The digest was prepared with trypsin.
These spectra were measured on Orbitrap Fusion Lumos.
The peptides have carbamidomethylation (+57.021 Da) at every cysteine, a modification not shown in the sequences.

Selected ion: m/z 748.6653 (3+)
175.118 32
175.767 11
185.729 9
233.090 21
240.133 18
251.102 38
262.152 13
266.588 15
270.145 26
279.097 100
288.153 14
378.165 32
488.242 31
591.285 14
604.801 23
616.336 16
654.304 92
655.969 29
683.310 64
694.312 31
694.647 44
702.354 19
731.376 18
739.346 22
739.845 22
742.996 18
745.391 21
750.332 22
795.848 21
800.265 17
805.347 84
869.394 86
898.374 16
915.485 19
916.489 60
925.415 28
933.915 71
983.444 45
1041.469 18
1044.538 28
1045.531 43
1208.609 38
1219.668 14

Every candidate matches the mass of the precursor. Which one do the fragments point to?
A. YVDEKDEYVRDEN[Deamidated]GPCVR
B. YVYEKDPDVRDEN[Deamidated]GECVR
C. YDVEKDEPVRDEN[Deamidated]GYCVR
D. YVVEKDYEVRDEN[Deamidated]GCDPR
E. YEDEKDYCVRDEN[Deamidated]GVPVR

(C)

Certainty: 98%
Ions assigned: 175.118 [y1] | 654.304 [y5] | 898.374 [y7] | 683.310 [y11++] | 805.347 [y13++] | 869.394 [y14++] | 933.915 [y15++] | 983.444 [y16++] | 655.969 [y16+++] | 694.312 [y17+++] | 279.097 [b2] | 378.165 [b3] | 750.332 [b6] | 795.848 [b13++] | 251.102 [a2] | 742.996 [parent-NH3+++] | 694.647 [y17+++ iso1]